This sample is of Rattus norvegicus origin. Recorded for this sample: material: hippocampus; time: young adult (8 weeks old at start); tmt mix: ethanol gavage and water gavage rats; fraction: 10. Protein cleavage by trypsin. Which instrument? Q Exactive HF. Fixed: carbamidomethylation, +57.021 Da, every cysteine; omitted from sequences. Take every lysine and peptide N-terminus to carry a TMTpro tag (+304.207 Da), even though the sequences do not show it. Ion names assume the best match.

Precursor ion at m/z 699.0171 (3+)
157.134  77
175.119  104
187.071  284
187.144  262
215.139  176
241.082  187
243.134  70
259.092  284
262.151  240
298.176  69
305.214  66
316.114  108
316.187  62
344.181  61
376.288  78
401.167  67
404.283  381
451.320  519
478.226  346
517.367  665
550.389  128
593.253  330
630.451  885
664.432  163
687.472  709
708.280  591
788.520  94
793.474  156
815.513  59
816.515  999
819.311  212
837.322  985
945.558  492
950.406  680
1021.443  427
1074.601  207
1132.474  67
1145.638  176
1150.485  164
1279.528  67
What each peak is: 175.119 (y1), 187.071 (int. GE), 215.139 (int. LE-CO), 241.082 (int. EE-H2O), 243.134 (int. LE), 259.092 (int. EE), 262.151 (y2), 305.214 (whole tag), 316.114 (int. GEE), 376.288 (a1), 404.283 (b1), 478.226 (y4), 517.367 (b2), 593.253 (y5), 630.451 (b3), 687.472 (b4), 708.280 (y6), 788.520 (a5), 816.515 (b5), 819.311 (y7-H2O), 837.322 (y7), 945.558 (b6), 950.406 (y8), 1021.443 (y9), 1074.601 (b7), 1132.474 (y10-H2O), 1145.638 (b8), 1150.485 (y10), 1279.528 (y11)
Sequence: VLLGEEEALEDDSESR (confidence 99%)
Mods: only the fixed ones
Molecular formula: C81[13C]7H144N20[15N]2O36
Calculated monoisotopic mass: 2094.0289 Da
Mass error: +0.3 ppm
Intensity explained: 86%
From protein: Huntingtin (Htt, P51111)
Residues: 413-428
Species: Rattus norvegicus
Measured neutral mass: 2094.029 Da